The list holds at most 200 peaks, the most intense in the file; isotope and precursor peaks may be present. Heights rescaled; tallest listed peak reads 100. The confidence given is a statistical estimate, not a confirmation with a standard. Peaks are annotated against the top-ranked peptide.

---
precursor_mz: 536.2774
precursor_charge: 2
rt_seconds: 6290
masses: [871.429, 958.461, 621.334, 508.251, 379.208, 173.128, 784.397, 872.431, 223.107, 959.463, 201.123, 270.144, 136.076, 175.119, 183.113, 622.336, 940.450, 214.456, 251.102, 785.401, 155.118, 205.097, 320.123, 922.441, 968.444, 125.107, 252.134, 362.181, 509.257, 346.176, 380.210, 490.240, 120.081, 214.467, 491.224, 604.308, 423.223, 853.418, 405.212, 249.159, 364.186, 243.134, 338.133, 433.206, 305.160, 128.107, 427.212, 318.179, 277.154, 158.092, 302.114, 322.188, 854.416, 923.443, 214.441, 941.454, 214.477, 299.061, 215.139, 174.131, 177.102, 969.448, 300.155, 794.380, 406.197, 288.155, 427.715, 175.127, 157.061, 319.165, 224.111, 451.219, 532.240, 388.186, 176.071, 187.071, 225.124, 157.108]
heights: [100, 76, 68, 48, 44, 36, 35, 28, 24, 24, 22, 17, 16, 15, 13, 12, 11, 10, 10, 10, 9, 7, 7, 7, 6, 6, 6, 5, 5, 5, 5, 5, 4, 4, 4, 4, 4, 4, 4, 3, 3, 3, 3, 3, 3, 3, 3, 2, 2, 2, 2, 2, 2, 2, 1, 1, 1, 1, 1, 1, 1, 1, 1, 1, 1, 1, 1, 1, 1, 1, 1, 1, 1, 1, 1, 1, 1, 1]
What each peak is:
- y1, 175.119
- y2, 322.188
- y3, 379.208
- y4, 508.251
- y5, 621.334
- y6, 784.397
- y7, 871.429
- y8, 958.461
- b2, 201.123
- b3, 288.155
- b4, 451.219
- y1-H2O, 157.108
- y1-NH3, 158.092
- y2-NH3, 305.160
- y3-NH3, 362.181
- y4-H2O, 490.240
- y4-NH3, 491.224
- y5-NH3, 604.308
- y7-H2O, 853.418
- y7-H2O²⁺, 427.212
- y8-H2O, 940.450
- b2-H2O, 183.113
- b3-H2O, 270.144
- b4-H2O, 433.206
- a2, 173.128
- a4, 423.223
- int GF-CO, 177.102
- int EG, 187.071
- int GF, 205.097
- int LE-CO, 215.139
- int SY-CO, 223.107
- int LE-H2O, 225.124
- int LE, 243.134
- int YL-CO, 249.159
- int SY, 251.102
- int YL, 277.154
- int LEG, 300.155
- int SSY-H2O, 320.123
- int SSY, 338.133
- int SYL-H2O, 346.176
- int SYL, 364.186
- int YLE-H2O, 388.186
- int YLE, 406.197
- imm(F), 120.081
- imm(Y), 136.076
- a2 M+1, 174.131
- int SY-CO M+1, 224.111
- y3 M+1, 380.210
- y7-H2O²⁺ M+1, 427.715
- y4 M+1, 509.257
- y5 M+1, 622.336
- y6 M+1, 785.401
- y7-H2O M+1, 854.416
- y7 M+1, 872.431
- y8-H2O M+1, 941.454
- y8 M+1, 959.463
Putative peptide: LSSYLEGFR
Confidence in the match: 99%
Could also be: none in contention
Formula: C49H74N12O15
Calculated mass: 1070.5397 Da
Explained intensity: 91%
Observed mass: 1070.540 Da

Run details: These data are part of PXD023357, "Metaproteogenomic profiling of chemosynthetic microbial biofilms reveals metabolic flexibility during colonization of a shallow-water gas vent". Proteins extracted in Laemmli buffer with DTT, sonication, 95 °C, then urea; SDS-PAGE in-gel tryptic digest; label-free nanoLC-MS/MS on C18 with Q Exactive HF, data-dependent top-20 HCD; X!Tandem search against metagenomes. Sample details: organism: microbial mat metagenome (Epsilon- and Gammaproteobacteria); material: filamentous microbial biofilm; setting: shallow-water marine gas vent, about 3 m depth; extract: total protein, Laemmli buffer and urea, in-gel trypsin digest; method: label-free nanoLC-MS/MS, C18, Q Exactive HF, data-dependent acquisition. Enzyme: trypsin.